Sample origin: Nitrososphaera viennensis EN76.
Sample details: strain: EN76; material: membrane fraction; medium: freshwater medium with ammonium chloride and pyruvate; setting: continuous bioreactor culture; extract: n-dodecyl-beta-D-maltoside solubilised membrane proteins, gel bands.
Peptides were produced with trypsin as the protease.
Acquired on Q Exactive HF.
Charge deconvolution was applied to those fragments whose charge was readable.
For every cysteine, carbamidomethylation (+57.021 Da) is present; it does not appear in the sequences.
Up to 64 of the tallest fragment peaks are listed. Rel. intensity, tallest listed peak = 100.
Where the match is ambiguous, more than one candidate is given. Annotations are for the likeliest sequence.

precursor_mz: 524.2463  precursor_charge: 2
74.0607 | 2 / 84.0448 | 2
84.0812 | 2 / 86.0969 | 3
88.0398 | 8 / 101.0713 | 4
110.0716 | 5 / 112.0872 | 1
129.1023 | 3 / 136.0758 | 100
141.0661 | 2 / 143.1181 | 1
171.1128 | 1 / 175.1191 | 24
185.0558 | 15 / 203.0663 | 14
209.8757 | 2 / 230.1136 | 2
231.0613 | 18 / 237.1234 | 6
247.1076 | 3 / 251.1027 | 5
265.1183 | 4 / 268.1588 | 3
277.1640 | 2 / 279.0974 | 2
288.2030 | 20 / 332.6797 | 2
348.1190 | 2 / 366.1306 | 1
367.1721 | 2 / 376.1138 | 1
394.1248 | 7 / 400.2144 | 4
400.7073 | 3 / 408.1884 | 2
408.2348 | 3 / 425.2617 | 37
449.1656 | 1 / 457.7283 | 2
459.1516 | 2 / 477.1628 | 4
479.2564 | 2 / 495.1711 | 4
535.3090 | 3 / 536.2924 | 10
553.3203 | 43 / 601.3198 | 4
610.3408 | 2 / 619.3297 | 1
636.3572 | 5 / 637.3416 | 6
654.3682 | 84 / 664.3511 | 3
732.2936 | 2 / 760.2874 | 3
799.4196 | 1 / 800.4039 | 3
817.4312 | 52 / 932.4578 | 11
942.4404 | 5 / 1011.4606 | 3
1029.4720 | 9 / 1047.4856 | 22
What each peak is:
175.12,y1 +R
288.20,y2 +L
425.26,y3 +H
553.32,y4 +Q
277.16,y4^2+
654.37,y5 +T
817.43,y6 +Y
932.46,y7 +D
231.06,b2 +DD
394.12,b3 +Y
495.17,b4 +T
760.29,b6 +QH
408.23,y3-NH3
535.31,y4-H2O
536.29,y4-NH3
636.36,y5-H2O
637.34,y5-NH3
799.42,y6-H2O
800.40,y6-NH3
400.21,y6-H2O^2+
400.71,y6-NH3^2+
457.73,y7-H2O^2+
376.11,b3-H2O
477.16,b4-H2O
88.04,a1
203.07,a2
366.13,a3
732.29,a6
1047.49,prec
230.11,internal TQ
237.12,internal YT-CO
247.11,internal YT-H2O
251.10,internal DY-CO
265.12,internal YT
279.10,internal DY
367.17,internal TQH
74.06,T immonium
84.04,Q-NH3 immonium
86.10,L/I immonium
101.07,Q immonium
110.07,H immonium
112.09,R-NH3 immonium
136.08,Y immonium
Match: DDYTQHLR
Confidence: firm, 99%
Modifications: none | Theoretical neutral mass: 1046.4781 Da | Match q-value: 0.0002 | Precursor neutral mass: 1046.478 Da | Residues the ladder does not order: none